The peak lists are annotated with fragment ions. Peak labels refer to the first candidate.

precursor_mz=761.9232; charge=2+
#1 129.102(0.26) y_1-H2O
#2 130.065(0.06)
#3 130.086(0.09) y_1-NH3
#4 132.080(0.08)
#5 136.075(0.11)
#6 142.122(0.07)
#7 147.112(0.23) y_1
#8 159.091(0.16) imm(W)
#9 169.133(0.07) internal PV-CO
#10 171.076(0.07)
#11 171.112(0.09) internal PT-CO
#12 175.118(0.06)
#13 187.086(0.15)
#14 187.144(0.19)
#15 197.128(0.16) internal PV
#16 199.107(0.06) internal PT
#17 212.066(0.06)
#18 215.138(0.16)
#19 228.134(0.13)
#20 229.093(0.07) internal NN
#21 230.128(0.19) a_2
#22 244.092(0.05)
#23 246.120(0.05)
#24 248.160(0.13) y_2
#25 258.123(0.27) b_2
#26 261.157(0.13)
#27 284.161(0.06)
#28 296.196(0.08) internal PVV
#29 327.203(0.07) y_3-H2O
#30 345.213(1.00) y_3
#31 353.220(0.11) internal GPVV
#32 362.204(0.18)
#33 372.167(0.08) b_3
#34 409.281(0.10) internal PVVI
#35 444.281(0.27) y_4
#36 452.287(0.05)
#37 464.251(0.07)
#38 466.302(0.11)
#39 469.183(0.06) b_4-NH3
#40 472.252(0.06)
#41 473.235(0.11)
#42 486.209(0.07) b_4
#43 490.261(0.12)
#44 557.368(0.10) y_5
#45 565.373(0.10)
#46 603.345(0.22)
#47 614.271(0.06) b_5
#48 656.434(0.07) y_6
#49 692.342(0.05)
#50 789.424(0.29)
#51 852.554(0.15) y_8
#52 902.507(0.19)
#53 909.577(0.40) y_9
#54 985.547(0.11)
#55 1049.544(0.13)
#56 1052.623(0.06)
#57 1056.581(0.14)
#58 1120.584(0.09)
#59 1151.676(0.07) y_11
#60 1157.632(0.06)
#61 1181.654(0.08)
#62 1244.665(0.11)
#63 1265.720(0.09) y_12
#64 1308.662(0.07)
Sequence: AWNNQGPVVIVPTK, 99%
PTMs: none; Calculated mass: 1521.8304 Da; Error: +1.0 ppm; Share of listed intensity explained: 54%; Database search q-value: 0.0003; Order not fixed by the main ion series: A1-W2, P7-V8

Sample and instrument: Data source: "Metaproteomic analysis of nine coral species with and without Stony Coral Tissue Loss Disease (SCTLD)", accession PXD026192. Digestion protease: trypsin. Instrument for these spectra: Orbitrap Fusion Lumos.